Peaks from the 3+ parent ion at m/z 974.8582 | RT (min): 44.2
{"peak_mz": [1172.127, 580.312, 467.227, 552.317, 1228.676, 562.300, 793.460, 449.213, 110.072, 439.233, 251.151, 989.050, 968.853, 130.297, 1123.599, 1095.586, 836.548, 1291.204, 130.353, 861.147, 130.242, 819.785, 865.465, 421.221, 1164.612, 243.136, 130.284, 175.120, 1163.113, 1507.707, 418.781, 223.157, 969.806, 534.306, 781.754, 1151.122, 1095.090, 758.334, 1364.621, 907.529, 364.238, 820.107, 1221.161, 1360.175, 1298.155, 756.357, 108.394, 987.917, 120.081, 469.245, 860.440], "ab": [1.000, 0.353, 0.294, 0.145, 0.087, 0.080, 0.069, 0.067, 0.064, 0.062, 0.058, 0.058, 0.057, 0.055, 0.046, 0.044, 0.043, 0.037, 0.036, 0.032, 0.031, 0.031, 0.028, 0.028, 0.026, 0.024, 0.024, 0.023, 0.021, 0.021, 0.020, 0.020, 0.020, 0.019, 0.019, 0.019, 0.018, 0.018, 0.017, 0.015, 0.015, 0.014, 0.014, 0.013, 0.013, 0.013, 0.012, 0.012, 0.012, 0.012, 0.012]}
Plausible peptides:
1. ESLHLPGPDYLDTIFTATDRPVPVIR: probable
Modified residues: none
Calculated monoisotopic mass: 2921.5287 Da
Share of listed intensity explained: 81%
Cleavages seen: 8 of 25
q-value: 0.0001
Protein match: fructose-bisphosphate aldolase (C3Y92_01955, A0A4P6HJS8)
Protein positions: 27-52
What each peak is:
1172.127 → y21++
580.312 → b5+
467.227 → b4+
552.317 → a5+
1228.676 → y22++
562.300 → b5-H2O+
793.460 → y14++
449.213 → b4-H2O+
110.072 → H immonium
439.233 → a4+
251.151 → internal LH
989.050 → y17++
968.853 → precursor-H2O+++
1123.599 → y20++
1095.586 → y19++ isotope
836.548 → y7+
175.120 → y1+
1163.113 → y21-H2O++
418.781 → y7++
223.157 → internal LH-CO
1095.090 → y19++
364.238 → internal LHL
120.081 → F immonium

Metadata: Sample conditions: material: cells; genotype: wild type; treatment: electron donor: methanol; dose: 20 mM; medium: sulfate basal medium with cobalt and vitamin B12; time: mid-exponential phase. Enzyme used for proteolysis: trypsin. MS/MS on Orbitrap Exploris 480, fragmentation by HCD.